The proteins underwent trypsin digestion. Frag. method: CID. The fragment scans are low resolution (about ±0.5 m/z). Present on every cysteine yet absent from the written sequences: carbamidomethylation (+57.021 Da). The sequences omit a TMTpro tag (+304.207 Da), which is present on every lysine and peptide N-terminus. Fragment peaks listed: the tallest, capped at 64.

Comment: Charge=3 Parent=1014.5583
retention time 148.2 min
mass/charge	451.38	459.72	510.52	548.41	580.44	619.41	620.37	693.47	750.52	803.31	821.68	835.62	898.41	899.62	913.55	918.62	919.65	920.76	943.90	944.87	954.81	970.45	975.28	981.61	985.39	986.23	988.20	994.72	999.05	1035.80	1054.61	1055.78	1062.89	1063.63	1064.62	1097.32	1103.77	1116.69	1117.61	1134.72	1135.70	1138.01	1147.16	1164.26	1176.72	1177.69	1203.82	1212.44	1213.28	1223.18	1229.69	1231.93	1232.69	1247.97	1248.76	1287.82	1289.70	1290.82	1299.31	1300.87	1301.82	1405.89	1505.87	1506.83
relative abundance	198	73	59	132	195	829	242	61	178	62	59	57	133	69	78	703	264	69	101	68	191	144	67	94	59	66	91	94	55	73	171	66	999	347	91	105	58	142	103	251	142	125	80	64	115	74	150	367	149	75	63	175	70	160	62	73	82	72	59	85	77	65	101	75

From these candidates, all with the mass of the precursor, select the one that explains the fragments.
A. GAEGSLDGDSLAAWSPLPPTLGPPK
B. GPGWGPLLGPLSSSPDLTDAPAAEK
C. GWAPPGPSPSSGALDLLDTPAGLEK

Answer: C
b and y ions matched: 5 for A, 4 for B and 15 for C.

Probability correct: 99%
Ions assigned: 451.38 y(1) | 510.52 y(7)²⁺ | 548.41 b(2) | 580.44 y(2) | 619.41 b(3) | 620.37 b(3) 13C | 693.47 y(3) | 750.52 y(4) | 898.41 b(16)²⁺ | 918.62 y(6) | 919.65 y(6) 13C | 954.81 b(17)²⁺ | 994.72 y(17)²⁺ | 1054.61 b(8) | 1055.78 b(8) 13C | 1062.89 b(19)²⁺ | 1116.69 y(8)-H2O | 1117.61 y(8)-H2O 13C | 1134.72 y(8) | 1135.70 y(8) 13C | 1212.44 y(22)²⁺ | 1229.69 y(9)-H2O | 1231.93 b(23)²⁺ | 1247.97 y(23)²⁺